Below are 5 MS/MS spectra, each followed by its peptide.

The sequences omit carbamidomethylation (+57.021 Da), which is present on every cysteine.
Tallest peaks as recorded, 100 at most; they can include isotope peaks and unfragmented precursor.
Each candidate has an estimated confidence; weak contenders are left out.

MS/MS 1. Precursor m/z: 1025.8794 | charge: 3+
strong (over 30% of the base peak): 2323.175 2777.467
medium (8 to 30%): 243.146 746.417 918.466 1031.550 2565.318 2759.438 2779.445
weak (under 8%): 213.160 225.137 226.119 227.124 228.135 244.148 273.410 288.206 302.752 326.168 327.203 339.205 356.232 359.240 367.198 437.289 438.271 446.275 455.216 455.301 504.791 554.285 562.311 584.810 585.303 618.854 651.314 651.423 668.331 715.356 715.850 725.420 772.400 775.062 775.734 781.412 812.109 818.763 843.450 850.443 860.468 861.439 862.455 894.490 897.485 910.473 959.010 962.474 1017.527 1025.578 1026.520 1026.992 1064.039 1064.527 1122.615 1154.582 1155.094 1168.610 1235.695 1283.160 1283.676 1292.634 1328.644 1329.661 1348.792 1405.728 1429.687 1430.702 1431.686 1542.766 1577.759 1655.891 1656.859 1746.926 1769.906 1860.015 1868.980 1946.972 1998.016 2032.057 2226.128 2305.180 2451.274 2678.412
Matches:
* VLNKPVEEVNIITCHLGNGGSVSAIRNGK (fairly confident)
Molecular formula: C131H223N41O42S; Calculated monoisotopic mass: 3074.6295 Da; Intensity explained: 8%; Measured neutral mass: 3074.616 Da
Peaks accounted for: 213.160 [b2], 327.203 [b3], 455.301 [b4], 651.423 [b6], 504.791 [b9++], 1122.615 [b10], 1235.695 [b11], 1348.792 [b12], 725.420 [b13++], 1746.926 [b15], 1860.015 [b16], 959.010 [b17++], 437.289 [b4-H2O], 438.271 [b4-NH3], 1064.039 [b20-H2O++]

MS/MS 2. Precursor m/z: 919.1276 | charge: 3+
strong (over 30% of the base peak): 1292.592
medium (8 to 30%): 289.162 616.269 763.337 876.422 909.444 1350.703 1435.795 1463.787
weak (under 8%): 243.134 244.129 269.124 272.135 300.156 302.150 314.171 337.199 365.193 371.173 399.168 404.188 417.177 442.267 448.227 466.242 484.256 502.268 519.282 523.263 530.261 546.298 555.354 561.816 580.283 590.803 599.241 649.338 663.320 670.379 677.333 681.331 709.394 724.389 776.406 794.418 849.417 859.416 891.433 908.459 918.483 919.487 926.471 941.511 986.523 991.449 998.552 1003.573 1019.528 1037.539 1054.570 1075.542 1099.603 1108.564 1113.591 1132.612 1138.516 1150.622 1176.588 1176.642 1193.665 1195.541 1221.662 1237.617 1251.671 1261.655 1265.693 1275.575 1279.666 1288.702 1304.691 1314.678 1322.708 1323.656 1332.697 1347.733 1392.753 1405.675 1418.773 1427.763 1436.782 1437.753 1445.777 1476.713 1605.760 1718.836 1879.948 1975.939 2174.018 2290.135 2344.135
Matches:
* GLGHTGGTLDKLEAIPGFDIFPDDNR (confident)
Molecular formula: C122H187N33O40; Calculated monoisotopic mass: 2754.3613 Da; Intensity explained: 84%; Measured neutral mass: 2754.361 Da
Peaks accounted for: 289.162 [y2], 404.188 [y3], 616.269 [y5], 763.337 [y6], 876.422 [y7], 991.449 [y8], 1138.516 [y9], 1195.541 [y10], 1292.592 [y11], 1405.675 [y12], 1476.713 [y13], 1605.760 [y14], 1718.836 [y15], 2290.135 [y21], 365.193 [b4], 466.242 [b5], 523.263 [b6], 580.283 [b7], 681.331 [b8], 794.418 [b9], 909.444 [b10], 1037.539 [b11], 1150.622 [b12], 1279.666 [b13], 1350.703 [b14], 1463.787 [b15], 1879.948 [b19], 1176.588 [b23++], 272.135 [y2-NH3], 599.241 [y5-NH3], 1275.575 [y11-NH3], 448.227 [b5-H2O], 663.320 [b8-H2O], 776.406 [b9-H2O], 891.433 [b10-H2O], 1019.528 [b11-H2O], 1132.612 [b12-H2O], 1261.655 [b13-H2O], 1332.697 [b14-H2O], 1445.777 [b15-H2O], 337.199 [a4], 1251.671 [a13], 1322.708 [a14], 1435.795 [a15], 243.134 [int(LE)], 244.129 [int(DK)], 302.150 [int(PGF)], 314.171 [int(LEA)], 417.177 [int(PGFD)], 442.267 [int(KLEA)], 530.261 [int(PGFDI)], 677.333 [int(PGFDIF)]

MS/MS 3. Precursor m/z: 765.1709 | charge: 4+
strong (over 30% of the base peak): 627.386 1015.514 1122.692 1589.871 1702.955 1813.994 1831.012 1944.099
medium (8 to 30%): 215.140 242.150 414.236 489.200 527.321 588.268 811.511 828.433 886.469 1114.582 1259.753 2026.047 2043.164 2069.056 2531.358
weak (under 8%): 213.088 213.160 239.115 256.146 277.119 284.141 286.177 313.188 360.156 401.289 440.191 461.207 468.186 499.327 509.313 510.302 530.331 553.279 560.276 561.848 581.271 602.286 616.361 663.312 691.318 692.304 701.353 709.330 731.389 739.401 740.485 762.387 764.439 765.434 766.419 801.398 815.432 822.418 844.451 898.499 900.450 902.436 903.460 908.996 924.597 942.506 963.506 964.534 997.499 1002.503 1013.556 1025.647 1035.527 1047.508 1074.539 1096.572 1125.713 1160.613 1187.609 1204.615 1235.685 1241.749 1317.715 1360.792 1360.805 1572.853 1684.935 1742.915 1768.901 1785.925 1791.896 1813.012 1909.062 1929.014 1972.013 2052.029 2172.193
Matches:
* TLAQLPDFEVIQLNDTHPTIAIPELLR (confident)
Molecular formula: C139H225N35O42; Calculated monoisotopic mass: 3056.6546 Da; Intensity explained: 75%; Measured neutral mass: 3056.654 Da
Peaks accounted for: 401.289 [y3], 530.331 [y4], 627.386 [y5], 811.511 [y7], 924.597 [y8], 1025.647 [y9], 1122.692 [y10], 561.848 [y10++], 1259.753 [y11], 1360.792 [y12], 1589.871 [y14], 1702.955 [y15], 1831.012 [y16], 1944.099 [y17], 2043.164 [y18], 2172.193 [y19], 2531.358 [y22], 844.451 [y22+++], 215.140 [b2], 286.177 [b3], 414.236 [b4], 527.321 [b5], 739.401 [b7], 886.469 [b8], 1015.514 [b9], 1114.582 [b10], 1241.749 [y11-H2O], 1572.853 [y14-NH3], 1684.935 [y15-H2O], 1813.012 [y16-H2O], 1813.994 [y16-NH3], 509.313 [b5-H2O], 997.499 [b9-H2O], 1096.572 [b10-H2O], 499.327 [a5], 213.088 [int(PD)], 213.160 [int(VI)], 239.115 [int(TH)], 242.150 [int(QL)], 277.119 [int(FE)], 313.188 [int(LAQ)], 360.156 [int(PDF)], 468.186 [int(NDTH)], 489.200 [int(PDFE)], 588.268 [int(PDFEV)], 701.353 [int(PDFEVI)]

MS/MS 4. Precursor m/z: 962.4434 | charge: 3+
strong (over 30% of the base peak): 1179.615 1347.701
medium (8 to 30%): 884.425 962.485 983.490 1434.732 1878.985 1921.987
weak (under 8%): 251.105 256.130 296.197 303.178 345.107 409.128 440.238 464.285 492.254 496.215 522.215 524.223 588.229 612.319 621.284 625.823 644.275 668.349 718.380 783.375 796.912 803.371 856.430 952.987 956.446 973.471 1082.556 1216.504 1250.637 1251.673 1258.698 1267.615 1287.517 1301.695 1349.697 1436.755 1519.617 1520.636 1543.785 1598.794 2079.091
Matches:
* VGNGDSGPNTGGM[Oxidation]GAYSPAPVVTDEVHQR (fairly confident)
Molecular formula: C119H185N37O45S; Calculated monoisotopic mass: 2884.3046 Da; Intensity explained: 65%; Measured neutral mass: 2884.308 Da
Peaks accounted for: 303.178 [y2], 440.238 [y3], 668.349 [y5], 783.375 [y6], 884.425 [y7], 983.490 [y8], 492.254 [y8++], 1082.556 [y9], 1179.615 [y10], 1250.637 [y11], 625.823 [y11++], 1347.701 [y12], 1434.732 [y13], 956.446 [parent-H2O+++], 251.105 [int(YS)], 256.130 [int(SPA)], 296.197 [int(PVV)], 464.285 [int(PAPVV)]

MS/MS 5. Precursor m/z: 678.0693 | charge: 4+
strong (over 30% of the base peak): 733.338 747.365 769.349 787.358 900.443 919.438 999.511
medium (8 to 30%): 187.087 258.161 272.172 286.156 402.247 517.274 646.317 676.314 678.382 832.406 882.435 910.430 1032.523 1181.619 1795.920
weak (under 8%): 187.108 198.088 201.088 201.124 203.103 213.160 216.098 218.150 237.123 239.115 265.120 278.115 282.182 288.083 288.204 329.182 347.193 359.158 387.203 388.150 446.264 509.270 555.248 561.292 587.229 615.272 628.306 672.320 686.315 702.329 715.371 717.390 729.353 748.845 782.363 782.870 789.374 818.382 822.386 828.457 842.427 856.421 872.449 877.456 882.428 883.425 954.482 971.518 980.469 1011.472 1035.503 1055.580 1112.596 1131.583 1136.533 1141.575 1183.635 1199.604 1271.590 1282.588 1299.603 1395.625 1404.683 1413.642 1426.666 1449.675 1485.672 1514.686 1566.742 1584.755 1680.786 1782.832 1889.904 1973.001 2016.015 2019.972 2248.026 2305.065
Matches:
* VWTGGGDEAALAHGVYNTYTEDNLR (confident)
Molecular formula: C118H173N33O41; Calculated monoisotopic mass: 2708.2467 Da; Intensity explained: 26%; Measured neutral mass: 2708.248 Da
Peaks accounted for: 288.204 [y2], 402.247 [y3], 517.274 [y4], 646.317 [y5], 747.365 [y6], 910.430 [y7], 1011.472 [y8], 883.425 [y15++], 286.156 [b2], 387.203 [b3], 1584.755 [b16], 628.306 [y5-H2O], 729.353 [y6-H2O], 1426.666 [y12-H2O], 782.363 [y13-H2O++], 818.382 [y14-NH3++], 1889.904 [y17-H2O], 2248.026 [y21-H2O], 2305.065 [y22-H2O], 1566.742 [b16-H2O], 1680.786 [b17-H2O], 1782.832 [b18-NH3], 258.161 [a2], 198.088 [int(TGG-H2O)], 216.098 [int(TGG)], 782.870 [y13-H2O++ isotope]

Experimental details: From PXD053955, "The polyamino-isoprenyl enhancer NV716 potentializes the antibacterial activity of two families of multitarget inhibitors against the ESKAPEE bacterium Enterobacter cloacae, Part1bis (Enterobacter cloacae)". Source species: Enterobacter cloacae. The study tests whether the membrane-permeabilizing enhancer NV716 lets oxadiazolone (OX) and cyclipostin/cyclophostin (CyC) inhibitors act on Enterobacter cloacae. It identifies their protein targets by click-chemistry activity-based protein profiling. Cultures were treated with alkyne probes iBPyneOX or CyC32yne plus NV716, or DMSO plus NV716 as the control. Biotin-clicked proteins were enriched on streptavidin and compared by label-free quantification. The protein sample was treated with trypsin for digestion. Instrument used: Q Exactive Plus. The software merged each recognised isotope cluster into one peak at charge 1.